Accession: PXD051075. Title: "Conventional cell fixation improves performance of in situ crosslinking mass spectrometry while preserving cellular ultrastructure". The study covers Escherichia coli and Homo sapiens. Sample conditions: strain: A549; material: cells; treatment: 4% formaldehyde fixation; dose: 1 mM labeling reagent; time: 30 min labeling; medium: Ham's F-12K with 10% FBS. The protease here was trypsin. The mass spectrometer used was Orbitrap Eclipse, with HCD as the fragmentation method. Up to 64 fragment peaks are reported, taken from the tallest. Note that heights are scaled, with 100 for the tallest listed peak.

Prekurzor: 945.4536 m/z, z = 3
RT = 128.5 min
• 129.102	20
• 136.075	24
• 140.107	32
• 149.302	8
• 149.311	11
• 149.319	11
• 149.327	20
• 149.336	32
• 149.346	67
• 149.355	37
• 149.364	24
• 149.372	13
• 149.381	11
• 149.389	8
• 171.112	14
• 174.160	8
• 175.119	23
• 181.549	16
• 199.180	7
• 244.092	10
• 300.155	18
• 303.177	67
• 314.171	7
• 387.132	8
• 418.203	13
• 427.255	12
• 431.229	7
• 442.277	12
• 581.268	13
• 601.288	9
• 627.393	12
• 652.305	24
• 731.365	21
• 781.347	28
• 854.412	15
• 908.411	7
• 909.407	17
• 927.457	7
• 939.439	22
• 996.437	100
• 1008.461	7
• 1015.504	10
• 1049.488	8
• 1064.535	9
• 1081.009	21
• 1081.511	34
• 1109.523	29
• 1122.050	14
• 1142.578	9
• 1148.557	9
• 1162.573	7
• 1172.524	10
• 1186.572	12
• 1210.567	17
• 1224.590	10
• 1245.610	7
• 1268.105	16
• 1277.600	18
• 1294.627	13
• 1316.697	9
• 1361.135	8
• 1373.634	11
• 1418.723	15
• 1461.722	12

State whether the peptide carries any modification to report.
Yes. On the peptide: propionylation on K12.

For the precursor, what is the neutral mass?
With 1.00728 as the proton mass, (m/z − 1.00728) × 3 = 2833.339 Da.

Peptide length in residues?
Residue count: 23.

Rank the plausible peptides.
1. LGEYEDVSRVEK[Propionyl]YTISQEAYDQR | 0.90

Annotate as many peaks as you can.
- 136.08: immonium Y
- 171.11: b2
- 175.12: y1
- 244.09: DQ internal
- 300.16: b3
- 303.18: y2
- 314.17: EK[Propionyl] internal
- 418.20: y3
- 442.28: VSRV internal
- 581.27: y4
- 652.31: y5
- 731.37: b12^2
- 781.35: y6
- 854.41: b14-H2O^2
- 909.41: y7
- 996.44: y8
- 1049.49: b9
- 1064.54: y17^2
- 1109.52: y9
- 1122.05: y18^2
- 1148.56: b10
- 1186.57: y19^2
- 1210.57: y10
- 1268.11: y20^2
- 1277.60: b11
- 1361.14: y22^2
- 1373.63: y11
- 1461.72: b12